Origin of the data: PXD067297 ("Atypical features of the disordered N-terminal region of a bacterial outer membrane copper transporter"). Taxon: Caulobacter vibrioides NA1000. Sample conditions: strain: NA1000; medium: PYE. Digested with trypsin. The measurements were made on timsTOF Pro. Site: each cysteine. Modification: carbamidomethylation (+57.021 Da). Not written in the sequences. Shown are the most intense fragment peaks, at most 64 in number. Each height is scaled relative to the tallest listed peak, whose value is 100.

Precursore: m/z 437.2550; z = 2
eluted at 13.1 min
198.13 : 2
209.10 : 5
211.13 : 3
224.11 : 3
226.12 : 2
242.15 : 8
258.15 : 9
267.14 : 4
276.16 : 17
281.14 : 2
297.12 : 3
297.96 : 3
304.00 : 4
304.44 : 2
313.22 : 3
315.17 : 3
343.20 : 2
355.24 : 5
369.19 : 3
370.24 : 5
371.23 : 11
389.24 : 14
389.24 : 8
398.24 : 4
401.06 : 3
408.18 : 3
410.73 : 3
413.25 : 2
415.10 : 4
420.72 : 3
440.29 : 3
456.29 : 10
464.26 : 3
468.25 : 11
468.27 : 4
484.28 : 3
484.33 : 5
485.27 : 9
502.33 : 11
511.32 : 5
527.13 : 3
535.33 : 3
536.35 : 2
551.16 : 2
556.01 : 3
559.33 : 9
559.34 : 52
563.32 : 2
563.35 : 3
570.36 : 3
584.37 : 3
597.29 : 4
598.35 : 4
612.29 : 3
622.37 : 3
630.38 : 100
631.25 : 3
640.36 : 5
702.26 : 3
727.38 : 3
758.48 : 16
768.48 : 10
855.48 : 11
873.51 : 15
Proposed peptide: DKAGLLEK [very high, 99%]
PTMs: none
Elemental formula: C38H68N10O13
Calculated monoisotopic mass: 872.4967 Da
Mass error: -1.5 ppm
Matched intensity: 62%
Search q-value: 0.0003
Protein: TonB dependent receptor (CCNA_02743, A0A0H3C9W4)
Organism: Caulobacter vibrioides
Measured neutral mass: 872.495 Da
Residues the ladder does not order: E7-K8
Peak identities: 226.12 (b2-H2O); 242.15 (internal AGL); 258.15 (y2-H2O); 276.16 (y2); 315.17 (b3); 355.24 (internal AGLL); 371.23 (y3-H2O); 389.24 (y3); 468.25 (b5-NH3); 485.27 (b5); 502.33 (y4); 559.34 (y5); 570.36 (a6); 598.35 (b6); 630.38 (y6); 758.48 (y7); 873.51 (p)